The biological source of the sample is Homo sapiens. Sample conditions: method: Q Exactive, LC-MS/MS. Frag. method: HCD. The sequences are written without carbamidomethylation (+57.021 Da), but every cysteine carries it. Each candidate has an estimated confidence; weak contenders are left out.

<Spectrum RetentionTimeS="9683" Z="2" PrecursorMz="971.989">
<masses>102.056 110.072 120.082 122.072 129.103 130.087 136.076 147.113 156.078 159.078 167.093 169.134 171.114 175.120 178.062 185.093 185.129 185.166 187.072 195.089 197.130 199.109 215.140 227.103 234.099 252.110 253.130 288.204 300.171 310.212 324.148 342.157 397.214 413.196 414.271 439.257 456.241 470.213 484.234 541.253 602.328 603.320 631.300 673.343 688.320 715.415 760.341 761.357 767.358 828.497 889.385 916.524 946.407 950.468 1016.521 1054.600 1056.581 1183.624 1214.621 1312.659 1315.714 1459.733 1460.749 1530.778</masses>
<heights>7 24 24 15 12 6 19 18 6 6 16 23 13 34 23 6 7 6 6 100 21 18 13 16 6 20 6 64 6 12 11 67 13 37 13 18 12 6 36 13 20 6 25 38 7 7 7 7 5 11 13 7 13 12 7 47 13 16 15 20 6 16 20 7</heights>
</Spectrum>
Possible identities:
1. GHFAAFEEPELLAQDIR 99%
Chemical formula: C88H131N23O27
Theoretical neutral mass: 1941.9585 Da
Intensity explained: 60%
Bonds covered: 12 of 16
Species: Homo sapiens
Observed mass: 1941.963 Da
Residues the ladder does not order: G1-H2, P9-E10, A13-D15
Assignments:
  102.056 imm E
  110.072 imm H
  120.082 imm F
  167.093 a2+
  175.120 y1+
  185.129 internal-LA
  195.089 b2+
  199.109 internal-EP-CO
  227.103 internal-EP
  288.204 y2+
  324.148 b3-H2O+
  342.157 b3+
  413.196 b4+
  484.234 b5+
  602.328 y5+
  631.300 b6+
  715.415 y6+
  760.341 b7+
  828.497 y7+
  889.385 b8+
  1054.600 y9+
  1183.624 y10+
  1312.659 y11+
  1459.733 y12+
  1460.749 y12+ M+1
  1530.778 y13+